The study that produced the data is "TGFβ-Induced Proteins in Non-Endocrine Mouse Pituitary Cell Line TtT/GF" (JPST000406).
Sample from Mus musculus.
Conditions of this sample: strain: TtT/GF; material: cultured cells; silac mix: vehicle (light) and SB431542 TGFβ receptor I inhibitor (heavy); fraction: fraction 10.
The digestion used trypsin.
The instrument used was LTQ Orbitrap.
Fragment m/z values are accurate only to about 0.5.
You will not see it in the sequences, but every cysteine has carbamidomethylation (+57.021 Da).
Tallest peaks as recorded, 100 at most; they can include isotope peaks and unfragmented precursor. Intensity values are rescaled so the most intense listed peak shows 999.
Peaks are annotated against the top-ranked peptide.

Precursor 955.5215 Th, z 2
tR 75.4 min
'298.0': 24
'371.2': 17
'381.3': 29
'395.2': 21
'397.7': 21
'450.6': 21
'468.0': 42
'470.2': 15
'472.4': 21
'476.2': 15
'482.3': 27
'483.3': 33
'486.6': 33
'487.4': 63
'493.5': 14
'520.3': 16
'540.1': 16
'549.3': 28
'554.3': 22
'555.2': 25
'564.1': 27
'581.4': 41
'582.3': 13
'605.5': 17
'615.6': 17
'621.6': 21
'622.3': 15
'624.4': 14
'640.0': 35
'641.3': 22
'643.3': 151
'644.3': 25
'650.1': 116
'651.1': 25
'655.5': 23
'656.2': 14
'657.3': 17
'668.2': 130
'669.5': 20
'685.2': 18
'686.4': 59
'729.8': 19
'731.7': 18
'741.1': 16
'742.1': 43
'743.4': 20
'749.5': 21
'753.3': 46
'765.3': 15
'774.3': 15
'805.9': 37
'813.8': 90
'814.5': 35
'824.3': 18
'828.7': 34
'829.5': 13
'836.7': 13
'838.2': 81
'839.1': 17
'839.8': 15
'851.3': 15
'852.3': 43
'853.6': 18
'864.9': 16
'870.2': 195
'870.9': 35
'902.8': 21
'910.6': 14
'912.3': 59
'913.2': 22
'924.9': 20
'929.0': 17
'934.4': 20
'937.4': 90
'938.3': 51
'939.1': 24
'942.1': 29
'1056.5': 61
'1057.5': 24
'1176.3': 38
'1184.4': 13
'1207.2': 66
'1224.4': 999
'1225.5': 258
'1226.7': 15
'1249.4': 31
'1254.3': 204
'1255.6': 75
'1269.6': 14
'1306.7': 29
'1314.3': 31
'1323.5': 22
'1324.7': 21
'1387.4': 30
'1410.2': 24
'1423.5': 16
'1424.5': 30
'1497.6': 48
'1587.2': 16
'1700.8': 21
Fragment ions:
y6	643.3
y7 +V	742.1
y9 +GL	912.3
y11 +SG	1056.5
y13 +PA	1224.4
y14 +V	1323.5
y16 +SS	1497.6
y16^2	749.5
y17^2 +L	805.9
b7	686.4
b18	1700.8
y8-17	838.2
b4-18	395.2
b7-18	668.2
b14-18	1249.4
y6+i	644.3
y8-17+i	839.1
y9+i	913.2
y11+i	1057.5
y13+i	1225.5
Possible peptides:
#1 ELGLSSVPASGGLVGVYNGK(+6.02) 99%
Modified residues: a heavy SILAC label on K20
Elemental formula: C78[13C]6H138N22O28
Mass error: +1.7 ppm
Share of listed intensity explained: 46%
Bonds covered: 9 of 19
Protein match: Prenylcysteine oxidase 1 (Pcyox1, Q9CQF9)
Taxon: Mus musculus
Neutral mass: 1909.028 Da
Stretches of unproven order: E1-G3, P8-A9, S10-G11, G12-L13, G15-N18, G19-K20